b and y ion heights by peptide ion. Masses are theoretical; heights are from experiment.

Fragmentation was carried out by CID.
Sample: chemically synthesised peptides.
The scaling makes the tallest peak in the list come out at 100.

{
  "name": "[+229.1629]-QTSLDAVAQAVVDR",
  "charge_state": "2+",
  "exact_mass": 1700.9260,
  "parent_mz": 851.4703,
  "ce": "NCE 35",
  "mz": [358.229, 389.214, 459.276, 488.283, 546.308, 559.320, 659.393, 687.378, 758.416, 774.419, 845.457, 857.484, 928.521, 944.525, 1015.562, 1043.548, 1143.621, 1156.632, 1214.658, 1243.664, 1313.726, 1344.712, 1412.795, 1527.822],
  "intensity": [16, 3, 9, 3, 11, 5, 10, 5, 17, 100, 4, 3, 94, 26, 13, 19, 10, 9, 10, 18, 9, 32, 3, 31],
  "annotation": ["b1", "y3", "b2", "y4", "b3", "y5", "b4", "y6", "y7", "b5", "b6", "y8", "y9", "b7", "b8", "y10", "b9", "y11", "b10", "y12", "b11", "y13", "b12", "b13"]
}

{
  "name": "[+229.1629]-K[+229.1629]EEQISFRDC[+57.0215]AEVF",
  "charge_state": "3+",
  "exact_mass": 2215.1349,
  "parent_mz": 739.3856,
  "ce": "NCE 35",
  "mz": [358.739, 423.260, 487.290, 543.832, 587.428, 660.882, 796.446, 845.513, 876.461, 911.980, 976.501, 1026.035, 1043.462, 1130.494, 1243.578],
  "intensity": [5, 9, 16, 7, 5, 5, 11, 2, 4, 11, 100, 29, 2, 5, 4],
  "annotation": ["b2 2+", "b3 2+", "b4 2+", "b5 2+", "b1", "b7 2+", "b9 2+", "b3", "b10 2+", "b11 2+", "b12 2+", "b13 2+", "y8", "y9", "y10"]
}

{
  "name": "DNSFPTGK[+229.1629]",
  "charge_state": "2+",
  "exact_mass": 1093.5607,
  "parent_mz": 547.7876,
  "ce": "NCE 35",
  "mz": [230.077, 316.202, 317.109, 376.276, 389.737, 433.297, 464.178, 490.274, 534.345, 631.398, 662.278, 719.299, 778.466, 865.498],
  "intensity": [4, 6, 5, 5, 9, 9, 18, 1, 3, 100, 2, 1, 4, 2],
  "annotation": ["b2", "y4 2+", "b3", "y1", "y5 2+", "y2", "b4", "y7 2+", "y3", "y4", "b6", "b7", "y5", "y6"]
}